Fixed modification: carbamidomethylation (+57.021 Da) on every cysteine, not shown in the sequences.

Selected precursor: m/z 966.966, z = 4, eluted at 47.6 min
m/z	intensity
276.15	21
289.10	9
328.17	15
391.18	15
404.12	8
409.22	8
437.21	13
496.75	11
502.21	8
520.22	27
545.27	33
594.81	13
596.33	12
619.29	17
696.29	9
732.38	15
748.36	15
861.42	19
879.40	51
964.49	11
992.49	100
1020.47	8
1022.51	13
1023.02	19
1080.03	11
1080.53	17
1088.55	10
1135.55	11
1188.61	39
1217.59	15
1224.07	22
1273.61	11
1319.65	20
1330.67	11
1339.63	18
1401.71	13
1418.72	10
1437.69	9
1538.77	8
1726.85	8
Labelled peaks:
y2 +EK	276.15
y3 +D	391.18
y4 +E	520.22
y5 +V	619.29
y6 +L	732.38
y7 +E	861.42
y9 +NI	1088.55
y10 +E	1217.59
y11 +I	1330.67
y12 +A	1401.71
y13 +H	1538.77
y15 +TS	1726.85
y18²⁺ +GFI	1022.51
y19²⁺ +D	1080.03
y21²⁺ +CQ	1224.07
y22²⁺ +V	1273.61
b4	437.21
b7 +PDV	748.36
b8 +M	879.40
b9 +L	992.49
b9²⁺	496.75
b10²⁺ +P	545.27
b11 +V	1188.61
b11²⁺	594.81
b12 +M	1319.65
b13 +V	1418.72
y4-H2O	502.21
y20-NH3²⁺	1135.55
a4	409.22
a9	964.49
internal CQ	289.10
internal PVM	328.17
internal CQD	404.12
y18²⁺ 13C	1023.02
y19²⁺ 13C	1080.53
Best match: IGEHPDVMLPVMVCQDGFITSHAIENIELVEDEK (99%)
Monoisotopic mass: 3863.8420 Da
Matched intensity: 92%
Bond coverage: 22 of 33
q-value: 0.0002
Protein: Pyruvate flavodoxin/ferredoxin oxidoreductase domain protein (Cthe_2392, A3DI15)
Location: 153-186
Protein's organism: Acetivibrio thermocellus
Residues the ladder does not order: I1-H4, P5-V7, C14-Q15, G17-I19, T20-S21, N26-I27, E33-K34

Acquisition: The sample was digested using trypsin. Instrument: Q Exactive, HCD.